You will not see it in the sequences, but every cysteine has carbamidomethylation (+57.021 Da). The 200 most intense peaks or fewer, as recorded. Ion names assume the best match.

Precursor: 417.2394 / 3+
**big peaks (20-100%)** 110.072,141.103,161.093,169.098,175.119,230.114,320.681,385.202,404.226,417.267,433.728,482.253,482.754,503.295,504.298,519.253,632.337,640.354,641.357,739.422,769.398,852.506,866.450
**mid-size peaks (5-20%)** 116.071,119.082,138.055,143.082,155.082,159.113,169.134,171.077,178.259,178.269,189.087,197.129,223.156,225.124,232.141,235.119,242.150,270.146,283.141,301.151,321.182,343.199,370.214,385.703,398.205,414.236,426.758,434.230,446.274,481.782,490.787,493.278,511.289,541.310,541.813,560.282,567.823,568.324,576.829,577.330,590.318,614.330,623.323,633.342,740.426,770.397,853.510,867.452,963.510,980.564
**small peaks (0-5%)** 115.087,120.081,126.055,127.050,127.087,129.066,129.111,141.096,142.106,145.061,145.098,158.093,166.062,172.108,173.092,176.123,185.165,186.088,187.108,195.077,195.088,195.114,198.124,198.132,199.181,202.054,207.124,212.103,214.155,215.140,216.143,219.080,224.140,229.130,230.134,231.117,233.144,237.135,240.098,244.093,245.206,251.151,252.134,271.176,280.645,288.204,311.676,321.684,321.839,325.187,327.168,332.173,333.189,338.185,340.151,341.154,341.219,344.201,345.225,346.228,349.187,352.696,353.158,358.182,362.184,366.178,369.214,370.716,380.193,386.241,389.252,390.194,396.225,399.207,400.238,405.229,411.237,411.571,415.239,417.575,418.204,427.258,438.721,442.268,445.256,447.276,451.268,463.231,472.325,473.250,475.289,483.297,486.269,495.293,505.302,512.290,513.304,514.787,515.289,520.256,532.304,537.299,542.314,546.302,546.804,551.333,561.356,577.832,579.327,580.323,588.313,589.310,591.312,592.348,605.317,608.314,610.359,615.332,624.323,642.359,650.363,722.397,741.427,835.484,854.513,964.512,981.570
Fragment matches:
175.12  y1
288.20  y2
389.25  y3
446.27  y4
503.30  y5
640.35  y6
320.68  y6++
739.42  y7
370.21  y7++
852.51  y8
426.76  y8++
980.56  y9
490.79  y9++
541.31  y10++
576.83  y11++
169.10  b2
270.15  b3
398.21  b4
511.29  b5
610.36  b6
158.09  y1-NH3
271.18  y2-NH3
486.27  y5-NH3
623.32  y6-NH3
311.68  y6-H2O++
722.40  y7-NH3
835.48  y8-NH3
481.78  y9-H2O++
532.30  y10-H2O++
567.82  y11-H2O++
252.13  b3-H2O
380.19  b4-H2O
493.28  b5-H2O
592.35  b6-H2O
141.10  a2
242.15  a3
483.30  a5
411.24  parent-H2O+++
145.10  AT-CO internal
155.08  AT-H2O internal
173.09  AT internal
195.09  HG internal
197.13  TL-H2O internal
212.10  TQ-H2O internal
215.14  TL internal
230.11  TQ internal
237.14  VH internal
283.14  ATQ-H2O internal
301.15  ATQ internal
325.19  TQL-H2O internal
341.22  QLV internal
343.20  TQL internal
353.16  HGGT internal
414.24  ATQL internal
442.27  TQLV internal
110.07  immonium H
142.11  a2 isotope
176.12  y1 isotope
198.13  TL-H2O internal isotope
231.12  TQ internal isotope
321.18  y6++ isotope
321.68  y6++ 2nd isotope
344.20  TQL internal isotope
370.72  y7++ isotope
399.21  b4 isotope
411.57  parent-H2O+++ isotope
415.24  ATQL internal isotope
427.26  y8++ isotope
447.28  y4 isotope
504.30  y5 isotope
505.30  y5 2nd isotope
512.29  b5 isotope
541.81  y10++ isotope
542.31  y10++ 2nd isotope
568.32  y11-H2O++ isotope
577.33  y11++ isotope
577.83  y11++ 2nd isotope
624.32  y6-NH3 isotope
641.36  y6 isotope
642.36  y6 2nd isotope
740.43  y7 isotope
741.43  y7 2nd isotope
853.51  y8 isotope
854.51  y8 2nd isotope
981.57  y9 isotope
Possible sequences: {"PATQLVHGGTLR": "99%"}
PTMs: none; Precursor error: +2.0 ppm; Explained intensity: 54%; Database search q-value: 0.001; Protein match: O-succinylhomoserine sulfhydrylase (metZ, Q2KCU5); Residues: 7-18; Neutral mass: 1248.696 Da

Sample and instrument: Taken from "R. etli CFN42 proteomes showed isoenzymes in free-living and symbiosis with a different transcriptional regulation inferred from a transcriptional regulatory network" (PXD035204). Source organism: Rhizobium etli CFN 42. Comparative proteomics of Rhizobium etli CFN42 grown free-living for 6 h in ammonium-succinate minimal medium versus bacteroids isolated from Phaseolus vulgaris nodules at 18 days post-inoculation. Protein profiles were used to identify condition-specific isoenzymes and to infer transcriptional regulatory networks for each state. Cells lysed in urea/CHAPS, reduced, alkylated with IAA, ethanol-precipitated, lysines chemically acetylated, trypsin-digested, SDC removed; nano-LC-MS/MS on Orbitrap, MaxQuant label-free identification. The sample: strain: CFN42; material: free-living cells; setting: free-living culture; time: 6 h growth; medium: minimal medium with ammonium chloride and succinate. Cleavage enzyme: trypsin. The measurements used LTQ as the mass spectrometer and HCD for fragmentation.